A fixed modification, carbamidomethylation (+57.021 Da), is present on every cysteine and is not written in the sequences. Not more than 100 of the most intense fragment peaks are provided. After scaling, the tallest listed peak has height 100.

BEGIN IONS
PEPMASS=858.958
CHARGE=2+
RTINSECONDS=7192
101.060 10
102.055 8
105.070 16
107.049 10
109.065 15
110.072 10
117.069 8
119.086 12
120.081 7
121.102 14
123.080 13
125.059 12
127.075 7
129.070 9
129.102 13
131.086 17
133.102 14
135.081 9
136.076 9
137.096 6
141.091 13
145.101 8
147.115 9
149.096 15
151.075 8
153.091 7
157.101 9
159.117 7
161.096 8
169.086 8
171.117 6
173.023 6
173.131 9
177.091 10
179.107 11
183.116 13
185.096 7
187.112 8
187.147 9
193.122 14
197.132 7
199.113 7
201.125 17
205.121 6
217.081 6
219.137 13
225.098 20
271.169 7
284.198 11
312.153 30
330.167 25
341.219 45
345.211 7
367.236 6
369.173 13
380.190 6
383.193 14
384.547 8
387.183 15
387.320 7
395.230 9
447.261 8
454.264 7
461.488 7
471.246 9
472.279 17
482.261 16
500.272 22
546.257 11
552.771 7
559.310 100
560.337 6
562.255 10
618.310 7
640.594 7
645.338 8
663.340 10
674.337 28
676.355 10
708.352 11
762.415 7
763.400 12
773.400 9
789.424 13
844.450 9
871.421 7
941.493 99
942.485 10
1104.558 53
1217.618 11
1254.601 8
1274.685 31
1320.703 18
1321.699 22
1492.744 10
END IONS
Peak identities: E immonium 102.055, y1-H2O 129.102, Y immonium 136.076, y1 147.115, a2 173.131, b2-H2O 183.116, b2 201.125, internal LGI 284.198, b3-H2O 312.153, b3 330.167, internal PAVD 383.193, internal LGIY 447.261, y9++ 471.246, a5 472.279, b5-H2O 482.261, b5 500.272, y5 559.310, y6 674.337, y7 773.400, y8 844.450, y9 941.493, y10 1104.558, y11 1217.618, y12 1274.685
Proposed peptide: ISELGIYPAVDPLDSK, probability 99%
PTMs: none
Intensity explained: 44%
Backbone bonds with an ion: 11 of 15
Protein: ATP synthase subunit beta, mitochondrial (ATP2, P00830)
Location: 372-387
Precursor neutral mass: 1715.901 Da
Termini: one end was not made by the enzyme
Stretches of unproven order: I1-S2, P12-S15

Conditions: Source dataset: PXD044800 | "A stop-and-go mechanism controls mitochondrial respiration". The analysed material came from Saccharomyces cerevisiae. Mitochondria solubilised in digitonin for blue-native PAGE slices, or in Laemmli buffer for SDS-PAGE sections; in-gel tryptic digestion; nano-LC C18 reversed phase; Orbitrap Exploris 480, positive mode, data-dependent HCD MS/MS, label-free. Experimental condition: material: mitochondria. enzyme=trypsin. Spectra were acquired on Orbitrap Exploris 480.